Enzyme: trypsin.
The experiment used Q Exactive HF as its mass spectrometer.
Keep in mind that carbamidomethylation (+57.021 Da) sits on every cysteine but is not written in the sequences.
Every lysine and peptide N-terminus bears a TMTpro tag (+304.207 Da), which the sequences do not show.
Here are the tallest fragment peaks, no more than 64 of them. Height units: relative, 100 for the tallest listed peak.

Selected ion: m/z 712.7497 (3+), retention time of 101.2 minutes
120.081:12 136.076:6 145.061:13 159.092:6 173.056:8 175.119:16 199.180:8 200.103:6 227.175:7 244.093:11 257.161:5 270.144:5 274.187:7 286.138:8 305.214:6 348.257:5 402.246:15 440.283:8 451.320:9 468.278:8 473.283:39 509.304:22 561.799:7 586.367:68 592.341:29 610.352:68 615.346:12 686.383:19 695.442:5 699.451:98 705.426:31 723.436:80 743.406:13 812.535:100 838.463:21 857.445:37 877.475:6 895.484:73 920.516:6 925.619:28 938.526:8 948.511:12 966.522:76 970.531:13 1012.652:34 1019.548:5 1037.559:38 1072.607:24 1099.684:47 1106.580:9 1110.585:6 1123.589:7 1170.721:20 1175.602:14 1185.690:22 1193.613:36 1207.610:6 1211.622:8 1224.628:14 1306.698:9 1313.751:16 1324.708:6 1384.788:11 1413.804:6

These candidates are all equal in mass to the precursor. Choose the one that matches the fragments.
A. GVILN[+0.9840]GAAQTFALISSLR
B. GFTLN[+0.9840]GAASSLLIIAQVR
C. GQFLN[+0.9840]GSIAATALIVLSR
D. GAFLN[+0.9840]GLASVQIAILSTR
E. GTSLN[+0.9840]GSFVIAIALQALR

B, GFTLN[+0.9840]GAASSLLIIAQVR.

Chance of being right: 0.99
Annotated peaks: 120.081 = immonium F; 145.061 = internal-N[+0.9840]G-CO; 173.056 = internal-N[+0.9840]G; 175.119 = y(1); 199.180 = internal-LL-CO; 200.103 = internal-AQ; 227.175 = internal-LL; 244.093 = internal-N[+0.9840]GA; 257.161 = y(2)-NH3; 274.187 = y(2); 286.138 = internal-LN[+0.9840]G; 305.214 = whole tag; 402.246 = y(3); 473.283 = y(4); 509.304 = b(2); 586.367 = y(5); 592.341 = b(3)-H2O; 610.352 = b(3); 695.442 = a(4); 699.451 = y(6); 705.426 = b(4)-H2O; 723.436 = b(4); 812.535 = y(7); 838.463 = b(5); 877.475 = b(6)-H2O; 895.484 = b(6); 925.619 = y(8); 938.526 = a(7); 948.511 = b(7)-H2O; 966.522 = b(7); 1012.652 = y(9); 1019.548 = b(8)-H2O; 1037.559 = b(8); 1099.684 = y(10); 1106.580 = b(9)-H2O; 1170.721 = y(11); 1193.613 = b(10)-H2O; 1211.622 = b(10); 1306.698 = b(11)-H2O; 1324.708 = b(11); 1413.804 = y(14)